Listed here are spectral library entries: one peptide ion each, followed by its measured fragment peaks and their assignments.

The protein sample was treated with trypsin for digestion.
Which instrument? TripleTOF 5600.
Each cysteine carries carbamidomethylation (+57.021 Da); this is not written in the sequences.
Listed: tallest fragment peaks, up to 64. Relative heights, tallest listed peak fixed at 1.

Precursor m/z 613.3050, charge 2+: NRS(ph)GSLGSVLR
110.064, Intensität 0.05
112.085, Intensität 0.10 "immonium R-NH3"
120.084, Intensität 0.08
129.101, Intensität 0.10
131.073, Intensität 0.05
136.067, Intensität 0.05
167.088, Intensität 0.07
175.118, Intensität 0.15 "y1"
198.127, Intensität 0.05
237.107, Intensität 0.08
254.125, Intensität 0.13 "b2-NH3"
271.165, Intensität 0.27
285.111, Intensität 0.07
295.145, Intensität 0.07
296.131, Intensität 0.08
340.176, Intensität 0.08 "b3-H3PO4"
414.226, Intensität 0.07
415.136, Intensität 0.08
438.152, Intensität 0.08 "b3"
446.205, Intensität 0.07
471.173, Intensität 0.08
515.278, Intensität 0.08
521.291, Intensität 0.09
531.322, Intensität 0.13 "y5"
555.803, Intensität 0.39
569.338, Intensität 0.23
573.330, Intensität 0.42
595.276, Intensität 0.16
604.300, Intensität 0.13 "precursor-H2O++"
604.791, Intensität 0.42 "precursor-NH3++"
640.368, Intensität 0.20
644.404, Intensität 0.13 "y6"
647.312, Intensität 0.08
654.359, Intensität 0.08
723.359, Intensität 0.08
731.378, Intensität 0.08
731.435, Intensität 0.16 "y7"
739.385, Intensität 0.07
745.379, Intensität 0.10
768.466, Intensität 0.09
788.463, Intensität 0.23 "y8"
812.437, Intensität 0.15
830.448, Intensität 0.08
840.444, Intensität 0.05 "b9-H3PO4"
857.483, Intensität 0.23 "y9-H3PO4"
875.463, Intensität 0.05
915.498, Intensität 0.07
915.570, Intensität 0.07
931.468, Intensität 0.06
947.491, Intensität 0.07
955.464, Intensität 0.10 "y9"
960.234, Intensität 0.03
964.442, Intensität 0.05
971.544, Intensität 0.03
1006.531, Intensität 0.03
1013.519, Intensität 0.03
1051.480, Intensität 0.03 "b10"
1127.625, Intensität 1.00
1310.051, Intensität 0.02
1430.729, Intensität 0.02
1650.602, Intensität 0.02
Match probability: 99%

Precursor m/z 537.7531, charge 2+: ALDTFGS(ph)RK
120.081, Intensität 0.07 "immonium F"
144.069, Intensität 0.03
157.133, Intensität 0.32 "a2"
185.128, Intensität 0.12 "b2"
186.110, Intensität 0.04
189.086, Intensität 0.03 "DT-CO internal"
217.083, Intensität 0.05 "DT internal"
221.122, Intensität 0.05
227.112, Intensität 0.04
229.116, Intensität 0.07 "LD internal"
284.141, Intensität 0.04
300.155, Intensität 0.09 "b3"
301.165, Intensität 0.10
303.209, Intensität 0.04 "y2"
355.209, Intensität 0.06
396.703, Intensität 0.08 "y7-H3PO4++"
401.202, Intensität 0.05 "b4"
412.227, Intensität 0.05
429.257, Intensität 0.28 "y4-H3PO4"
448.223, Intensität 0.10
479.758, Intensität 0.08
488.766, Intensität 1.00 "precursor-H3PO4++"
549.276, Intensität 0.11
559.303, Intensität 0.04
576.326, Intensität 0.42 "y5-H3PO4"
577.316, Intensität 0.03
646.292, Intensität 0.06
659.357, Intensität 0.06
660.347, Intensität 0.01
664.305, Intensität 0.19
674.296, Intensität 0.03 "y5"
677.372, Intensität 0.55 "y6-H3PO4"
678.366, Intensität 0.02
687.361, Intensität 0.02
757.360, Intensität 0.03
762.380, Intensität 0.04
774.384, Intensität 0.15
775.366, Intensität 0.06
792.399, Intensität 0.75 "y7-H3PO4"
810.402, Intensität 0.02
830.424, Intensität 0.01 "b8-H3PO4"
848.421, Intensität 0.01
890.370, Intensität 0.05 "y7"
905.488, Intensität 0.02 "y8-H3PO4"
Match probability: 99%